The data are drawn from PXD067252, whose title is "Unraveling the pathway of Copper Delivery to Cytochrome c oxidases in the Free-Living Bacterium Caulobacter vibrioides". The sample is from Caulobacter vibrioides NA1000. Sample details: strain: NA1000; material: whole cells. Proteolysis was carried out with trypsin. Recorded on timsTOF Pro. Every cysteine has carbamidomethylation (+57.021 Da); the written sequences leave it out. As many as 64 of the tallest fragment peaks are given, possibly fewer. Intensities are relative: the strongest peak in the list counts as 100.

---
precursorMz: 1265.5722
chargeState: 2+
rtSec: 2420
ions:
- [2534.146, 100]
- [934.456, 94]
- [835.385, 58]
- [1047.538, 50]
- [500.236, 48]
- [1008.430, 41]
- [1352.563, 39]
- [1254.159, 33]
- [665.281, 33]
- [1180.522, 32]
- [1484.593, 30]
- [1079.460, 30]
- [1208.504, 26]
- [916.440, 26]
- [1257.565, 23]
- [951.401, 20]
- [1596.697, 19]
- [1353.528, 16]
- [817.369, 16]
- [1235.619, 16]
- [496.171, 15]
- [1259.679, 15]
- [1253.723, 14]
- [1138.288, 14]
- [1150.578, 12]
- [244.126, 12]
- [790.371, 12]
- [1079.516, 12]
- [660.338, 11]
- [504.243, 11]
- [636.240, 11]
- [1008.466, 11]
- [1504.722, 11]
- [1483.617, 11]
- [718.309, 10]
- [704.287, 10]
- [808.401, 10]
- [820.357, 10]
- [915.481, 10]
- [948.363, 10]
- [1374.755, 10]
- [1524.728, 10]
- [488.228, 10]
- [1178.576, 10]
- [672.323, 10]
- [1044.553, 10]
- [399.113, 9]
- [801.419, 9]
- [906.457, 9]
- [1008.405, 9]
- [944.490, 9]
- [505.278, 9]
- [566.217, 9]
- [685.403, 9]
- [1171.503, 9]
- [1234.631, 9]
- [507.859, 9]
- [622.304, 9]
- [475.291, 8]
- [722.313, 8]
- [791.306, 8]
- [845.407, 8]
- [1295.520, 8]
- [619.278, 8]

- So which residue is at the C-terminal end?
  The residue is arginine (R).

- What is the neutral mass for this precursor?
  By the relation M = (m/z − 1.00728) × 2, M is 2529.130 Da.

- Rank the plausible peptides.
  VAYTDDGLVIMGSEAGMCGVEEAR
Confidence: 99%

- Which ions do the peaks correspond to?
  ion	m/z
y4	504.243
y6	660.338
b6	665.281
b7-H2O	704.287
b7	722.313
b8-H2O	817.369
y7	820.357
b8	835.385
a9	906.457
b9-H2O	916.440
b9	934.456
y8	951.401
y9	1008.430
b10	1047.538
y10	1079.460
y22-H2O++	1171.503
b11	1178.576
y22++	1180.522
y11	1208.504
b12	1235.619
y12	1295.520
y13	1352.563
y14	1483.617
b15-H2O	1504.722
y15	1596.697